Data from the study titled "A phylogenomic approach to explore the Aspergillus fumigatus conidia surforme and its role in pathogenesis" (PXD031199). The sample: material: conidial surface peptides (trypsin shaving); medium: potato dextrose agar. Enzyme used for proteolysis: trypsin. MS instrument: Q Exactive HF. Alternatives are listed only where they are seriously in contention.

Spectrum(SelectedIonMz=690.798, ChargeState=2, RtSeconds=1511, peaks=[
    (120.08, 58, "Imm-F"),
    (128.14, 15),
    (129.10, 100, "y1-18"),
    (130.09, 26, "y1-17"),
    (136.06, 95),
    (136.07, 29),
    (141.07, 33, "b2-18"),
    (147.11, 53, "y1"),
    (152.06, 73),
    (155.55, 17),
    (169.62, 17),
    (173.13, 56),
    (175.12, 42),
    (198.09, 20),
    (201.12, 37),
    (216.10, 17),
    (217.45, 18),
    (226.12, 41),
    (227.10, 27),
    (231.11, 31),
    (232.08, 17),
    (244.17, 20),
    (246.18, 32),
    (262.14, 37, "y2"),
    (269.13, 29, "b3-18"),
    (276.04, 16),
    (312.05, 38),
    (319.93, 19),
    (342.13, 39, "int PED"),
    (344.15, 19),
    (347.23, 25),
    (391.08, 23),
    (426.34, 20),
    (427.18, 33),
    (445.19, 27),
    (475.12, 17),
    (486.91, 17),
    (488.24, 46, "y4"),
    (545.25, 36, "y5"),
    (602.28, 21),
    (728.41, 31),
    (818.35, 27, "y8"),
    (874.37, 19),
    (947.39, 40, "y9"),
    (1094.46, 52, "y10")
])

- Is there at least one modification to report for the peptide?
  No, there is none to report.

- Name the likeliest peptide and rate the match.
  ASQFEESGGPEDK [99%]

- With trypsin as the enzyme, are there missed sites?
  Missed sites: 0.

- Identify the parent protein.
  Conidiation-specific protein 6 (CNMCM8927_007603, A0AAN6BNW7, Aspergillus lentulus), residues 85 to 97 (not unique: other genes encoding it, 1).

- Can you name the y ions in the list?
  y1, y2, y4, y5, y8, y9 and y10.

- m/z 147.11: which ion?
  m/z 147.11 corresponds to y1, i.e. the last residue (K), charge 1+.